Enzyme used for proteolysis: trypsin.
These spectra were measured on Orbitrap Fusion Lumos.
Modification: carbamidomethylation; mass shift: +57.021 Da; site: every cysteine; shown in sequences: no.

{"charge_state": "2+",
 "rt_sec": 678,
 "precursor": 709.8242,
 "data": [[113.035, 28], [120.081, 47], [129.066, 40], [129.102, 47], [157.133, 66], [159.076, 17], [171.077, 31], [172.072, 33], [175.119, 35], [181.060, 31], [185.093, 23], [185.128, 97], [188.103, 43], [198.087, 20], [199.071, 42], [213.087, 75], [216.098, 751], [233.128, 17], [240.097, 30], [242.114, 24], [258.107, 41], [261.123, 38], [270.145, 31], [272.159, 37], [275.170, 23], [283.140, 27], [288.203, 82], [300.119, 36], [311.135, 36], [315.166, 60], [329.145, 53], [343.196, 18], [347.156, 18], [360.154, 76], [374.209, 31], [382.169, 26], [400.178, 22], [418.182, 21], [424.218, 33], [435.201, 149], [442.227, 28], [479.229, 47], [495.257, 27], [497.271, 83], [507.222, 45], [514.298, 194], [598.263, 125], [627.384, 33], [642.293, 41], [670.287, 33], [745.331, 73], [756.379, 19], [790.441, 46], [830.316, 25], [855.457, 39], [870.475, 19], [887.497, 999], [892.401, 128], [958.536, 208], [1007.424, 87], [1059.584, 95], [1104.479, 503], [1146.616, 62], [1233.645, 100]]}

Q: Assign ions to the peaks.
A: 275.170: y2, 435.201: y3, 598.263: y4, 745.331: y5, 892.401: y6, 1007.424: y7, 1104.479: y8, 216.098: b2, 315.166: b3, 129.102: y1-H2O, 198.087: b2-H2O, 199.071: b2-NH3, 188.103: a2, 360.154: PDF internal, 507.222: PDFF internal, 670.287: PDFFY internal, 830.316: PDFFYC internal, 120.081: imm(F)

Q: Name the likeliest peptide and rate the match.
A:
- TNVPDFFYCQK, probability 0.99

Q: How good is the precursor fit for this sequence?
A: The deviation from the calculated m/z of 709.8241 is +0.1 ppm.

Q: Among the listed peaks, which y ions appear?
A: y2, y3, y4, y5, y6, y7 and y8.